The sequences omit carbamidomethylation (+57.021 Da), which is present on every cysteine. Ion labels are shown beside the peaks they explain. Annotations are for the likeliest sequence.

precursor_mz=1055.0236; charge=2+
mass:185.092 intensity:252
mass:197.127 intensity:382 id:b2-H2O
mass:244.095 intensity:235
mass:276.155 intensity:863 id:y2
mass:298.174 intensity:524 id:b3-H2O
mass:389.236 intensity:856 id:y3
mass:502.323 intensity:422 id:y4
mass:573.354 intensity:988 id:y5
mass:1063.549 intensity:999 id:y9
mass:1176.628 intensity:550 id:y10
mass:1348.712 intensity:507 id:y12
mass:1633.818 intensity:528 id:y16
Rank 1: ITTCGGGNTAIDMMLALIEK
ID confidence: high, 90%
Modified residues: only the fixed ones; Explained intensity: 93%; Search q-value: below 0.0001; Measured neutral mass: 2108.033 Da

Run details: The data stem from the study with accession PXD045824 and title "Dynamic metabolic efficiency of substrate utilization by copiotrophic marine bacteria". The study covers Alteromonas macleodii and Ruegeria pomeroyi DSS-3. Conditions of this sample: strain: DSS-3; material: cells; medium: acetate. The proteins underwent trypsin digestion. Instrument of acquisition: Orbitrap Fusion.